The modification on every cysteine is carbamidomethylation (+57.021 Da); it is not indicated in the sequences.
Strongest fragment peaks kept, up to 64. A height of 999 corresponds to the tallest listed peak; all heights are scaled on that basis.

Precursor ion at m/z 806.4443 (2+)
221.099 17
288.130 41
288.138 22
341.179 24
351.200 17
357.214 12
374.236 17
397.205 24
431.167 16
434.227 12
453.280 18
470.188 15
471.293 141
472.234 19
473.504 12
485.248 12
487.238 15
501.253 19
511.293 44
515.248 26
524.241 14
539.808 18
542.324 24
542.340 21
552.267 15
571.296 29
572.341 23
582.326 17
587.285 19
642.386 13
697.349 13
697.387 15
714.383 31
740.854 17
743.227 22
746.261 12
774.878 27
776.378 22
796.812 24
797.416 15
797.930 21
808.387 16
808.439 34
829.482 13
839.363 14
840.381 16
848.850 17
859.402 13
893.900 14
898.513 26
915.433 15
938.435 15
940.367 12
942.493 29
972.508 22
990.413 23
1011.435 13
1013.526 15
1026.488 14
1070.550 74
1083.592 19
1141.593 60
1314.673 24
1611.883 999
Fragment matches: 374.24 y3 +NLK, 471.29 y4 +P, 542.32 y5 +A, 898.51 y8 +AWV, 1083.59 y10 +AN, 714.38 b7, 1070.55 b10 +AWV, 1141.59 b11 +A, 571.30 b11²⁺, 357.21 y3-NH3, 453.28 y4-H2O, 511.29 b5-H2O, 582.33 b6-H2O, 697.35 b7-NH3, 797.93 precursor-NH3²⁺, 1611.88 precursor
Candidate: KAVTEANAWVAPNLK
Reliability: good
Competing matches: none close
Modified residues: none | Elemental formula: C73H118N20O21 | Error: -2.5 ppm | Share of listed intensity explained: 64% | Stretches of unproven order: K1-E5, A6-N7, A8-V10, N13-K15

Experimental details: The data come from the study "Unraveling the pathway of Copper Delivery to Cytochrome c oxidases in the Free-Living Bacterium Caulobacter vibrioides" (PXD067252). Origin (species): Caulobacter vibrioides NA1000. Proteins were subjected to digestion with trypsin. Instrument for these spectra: timsTOF Pro.